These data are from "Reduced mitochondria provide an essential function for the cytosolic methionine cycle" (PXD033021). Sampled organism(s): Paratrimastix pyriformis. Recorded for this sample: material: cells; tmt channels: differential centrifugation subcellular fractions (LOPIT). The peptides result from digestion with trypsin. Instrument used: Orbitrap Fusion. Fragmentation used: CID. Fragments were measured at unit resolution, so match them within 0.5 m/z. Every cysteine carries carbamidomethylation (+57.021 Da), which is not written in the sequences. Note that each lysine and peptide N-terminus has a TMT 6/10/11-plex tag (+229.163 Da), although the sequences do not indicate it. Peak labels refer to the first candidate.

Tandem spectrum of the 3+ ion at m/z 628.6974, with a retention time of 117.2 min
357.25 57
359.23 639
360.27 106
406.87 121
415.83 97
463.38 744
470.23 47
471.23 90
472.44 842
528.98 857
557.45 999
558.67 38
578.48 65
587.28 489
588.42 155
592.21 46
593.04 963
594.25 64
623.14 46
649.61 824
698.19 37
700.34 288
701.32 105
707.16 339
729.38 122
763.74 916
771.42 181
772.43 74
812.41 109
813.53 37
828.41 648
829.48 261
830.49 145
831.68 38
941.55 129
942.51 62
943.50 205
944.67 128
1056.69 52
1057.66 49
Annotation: 359.23 [y3 +PSR]; 587.28 [y5 +DL]; 700.34 [y6 +I]; 771.42 [y7 +A]; 828.41 [y8 +G]; 941.55 [y9 +I]; 471.23 [y9(2+)]; 578.48 [y11(2+) +TI]; 729.38 [b5]; 415.83 [b6(2+) +T]; 943.50 [b7 +I]; 1056.69 [b8 +I]; 528.98 [b8(2+)]; 557.45 [b9(2+) +G]; 593.04 [b10(2+) +A]; 649.61 [b11(2+) +I]; 707.16 [b12(2+) +D]; 763.74 [b13(2+) +L]; 472.44 [y4 or b7(2+)]; 812.41 [b6-H2O or b14(2+)]; 360.27 [y3 13C]; 588.42 [y5 13C]; 701.32 [y6 13C]; 772.43 [y7 13C]; 829.48 [y8 13C]; 942.51 [y9 13C]; 944.67 [b7 13C]
Leading candidate: TQNGVTIIGAIDLPSR
Probability correct: 99%
Close rivals: nothing close
Mods: only the fixed ones
Molecular formula: C79[13C]4H143N22[15N]O26
Bonds covered: 9 of 15
Organism: Paratrimastix pyriformis
Precursor neutral mass: 1883.070 Da